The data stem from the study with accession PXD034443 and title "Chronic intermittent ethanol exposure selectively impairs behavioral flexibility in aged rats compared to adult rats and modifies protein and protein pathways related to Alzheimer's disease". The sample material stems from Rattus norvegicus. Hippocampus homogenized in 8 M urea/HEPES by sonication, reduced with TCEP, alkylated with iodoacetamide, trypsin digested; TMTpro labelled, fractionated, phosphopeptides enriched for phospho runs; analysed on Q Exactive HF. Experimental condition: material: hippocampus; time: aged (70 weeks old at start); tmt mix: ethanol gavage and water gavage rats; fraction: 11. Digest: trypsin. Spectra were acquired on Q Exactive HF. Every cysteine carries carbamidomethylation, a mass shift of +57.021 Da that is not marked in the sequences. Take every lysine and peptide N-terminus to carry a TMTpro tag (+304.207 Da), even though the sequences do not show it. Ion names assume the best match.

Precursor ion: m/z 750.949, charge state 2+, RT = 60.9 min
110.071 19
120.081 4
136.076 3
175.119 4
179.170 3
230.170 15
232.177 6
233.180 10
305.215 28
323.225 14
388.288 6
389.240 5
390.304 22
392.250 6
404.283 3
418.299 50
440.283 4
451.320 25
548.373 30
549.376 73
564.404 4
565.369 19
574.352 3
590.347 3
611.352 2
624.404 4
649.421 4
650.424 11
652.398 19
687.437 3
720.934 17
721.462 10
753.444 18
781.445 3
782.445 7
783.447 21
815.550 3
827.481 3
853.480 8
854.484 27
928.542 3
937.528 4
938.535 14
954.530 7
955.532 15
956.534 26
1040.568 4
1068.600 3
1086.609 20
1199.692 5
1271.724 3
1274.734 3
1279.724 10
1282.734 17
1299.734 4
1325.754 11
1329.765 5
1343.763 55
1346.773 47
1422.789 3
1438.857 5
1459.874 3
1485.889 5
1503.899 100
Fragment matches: 120.081 is F immonium, 305.215 is intact tag, 390.304 is a1, 418.299 is b1, 451.320 is y1, 548.373 is y2, 565.369 is b2, 624.404 is a3, 649.421 is y3, 652.398 is b3, 753.444 is a4, 781.445 is b4
Rank 1: IFSEATPK 0.99
Explained intensity: 25% | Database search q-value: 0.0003 | Species: Rattus norvegicus | Neutral mass: 1499.883 Da | Order not fixed by the main ion series: none